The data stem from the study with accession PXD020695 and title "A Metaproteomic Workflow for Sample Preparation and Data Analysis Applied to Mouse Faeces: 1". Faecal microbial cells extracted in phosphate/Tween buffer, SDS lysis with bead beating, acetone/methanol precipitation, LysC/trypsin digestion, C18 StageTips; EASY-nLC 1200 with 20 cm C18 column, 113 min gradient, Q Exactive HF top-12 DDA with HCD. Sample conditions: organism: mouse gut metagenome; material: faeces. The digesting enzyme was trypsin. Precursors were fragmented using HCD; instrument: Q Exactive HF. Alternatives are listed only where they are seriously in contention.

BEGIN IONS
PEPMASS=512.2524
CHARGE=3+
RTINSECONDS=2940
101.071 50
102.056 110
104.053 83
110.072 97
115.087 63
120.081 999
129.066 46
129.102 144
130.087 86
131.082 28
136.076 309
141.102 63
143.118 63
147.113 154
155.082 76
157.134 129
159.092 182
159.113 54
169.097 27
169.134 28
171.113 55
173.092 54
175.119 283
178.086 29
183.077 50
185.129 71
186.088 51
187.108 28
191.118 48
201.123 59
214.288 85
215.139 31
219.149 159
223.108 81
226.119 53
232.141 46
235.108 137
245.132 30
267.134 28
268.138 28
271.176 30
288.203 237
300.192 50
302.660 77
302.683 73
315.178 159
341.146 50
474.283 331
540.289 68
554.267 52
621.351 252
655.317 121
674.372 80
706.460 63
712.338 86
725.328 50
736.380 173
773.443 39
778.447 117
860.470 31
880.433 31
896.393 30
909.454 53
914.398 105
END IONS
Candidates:
1) TGQPGVDGSN(deam)FWIR | 98%
Formula: C68H99N19O22 | Calculated monoisotopic mass: 1533.7212 Da | Error: +9.2 ppm | Explained intensity: 42% | Precursor neutral mass: 1533.735 Da | Residues whose order the peaks leave open: T1-D7, G8-S9
What each peak is: 101.07 (Q immonium), 120.08 (F immonium), 131.08 (a_2+), 155.08 (internal PG), 159.09 (W immonium), 175.12 (y_1+), 186.09 (internal GQ), 226.12 (internal QP), 271.18 (y_2-NH3+), 288.20 (y_2+), 474.28 (y_3+), 621.35 (y_4+), 736.38 (y_5+), 880.43 (y_7+)